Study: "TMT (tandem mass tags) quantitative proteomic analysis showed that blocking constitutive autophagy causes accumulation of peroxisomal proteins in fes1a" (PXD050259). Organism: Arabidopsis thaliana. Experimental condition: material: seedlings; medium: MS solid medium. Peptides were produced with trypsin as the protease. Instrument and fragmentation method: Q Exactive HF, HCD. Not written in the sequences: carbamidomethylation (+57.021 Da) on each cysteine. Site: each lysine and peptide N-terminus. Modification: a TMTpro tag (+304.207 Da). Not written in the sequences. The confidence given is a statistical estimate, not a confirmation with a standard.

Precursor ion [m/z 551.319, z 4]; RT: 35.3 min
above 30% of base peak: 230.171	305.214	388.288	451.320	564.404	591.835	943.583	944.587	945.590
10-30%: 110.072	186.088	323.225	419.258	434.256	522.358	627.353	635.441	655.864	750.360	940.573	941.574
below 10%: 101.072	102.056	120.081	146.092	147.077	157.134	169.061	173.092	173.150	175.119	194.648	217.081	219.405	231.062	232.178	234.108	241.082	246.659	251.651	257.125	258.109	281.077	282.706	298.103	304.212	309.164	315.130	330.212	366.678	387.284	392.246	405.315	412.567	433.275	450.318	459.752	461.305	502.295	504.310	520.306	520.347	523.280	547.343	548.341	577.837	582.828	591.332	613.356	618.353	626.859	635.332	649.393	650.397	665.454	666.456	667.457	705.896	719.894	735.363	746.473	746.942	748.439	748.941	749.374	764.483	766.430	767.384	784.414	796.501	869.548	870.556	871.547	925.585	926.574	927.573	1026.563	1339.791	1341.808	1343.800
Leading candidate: NTDDKAGQEALK [99%]
PTMs: only the fixed ones | Molecular formula: C76[13C]21H163N19[15N]6O31 | Theoretical neutral mass: 2201.2473 Da | Share of listed intensity explained: 41% | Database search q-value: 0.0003 | Order not shown by the fragments: none
What each peak is:
451.320 y1 +K
564.404 y2 +L
282.706 y2(2+)
635.441 y3 +A
764.483 y4 +E
419.258 b1 +N
520.306 b2 +T
635.332 b3 +D
750.360 b4 +D
591.835 b5(2+) +K
627.353 b6(2+) +A
655.864 b7(2+) +G
719.894 b8(2+) +Q
784.414 b9(2+) +E
746.473 y4-H2O
502.295 b2-H2O
582.828 b5-H2O(2+)
618.353 b6-H2O(2+)
257.125 internal AGQ
315.130 internal GQE
101.072 imm(Q)
102.056 imm(E)
305.214 whole tag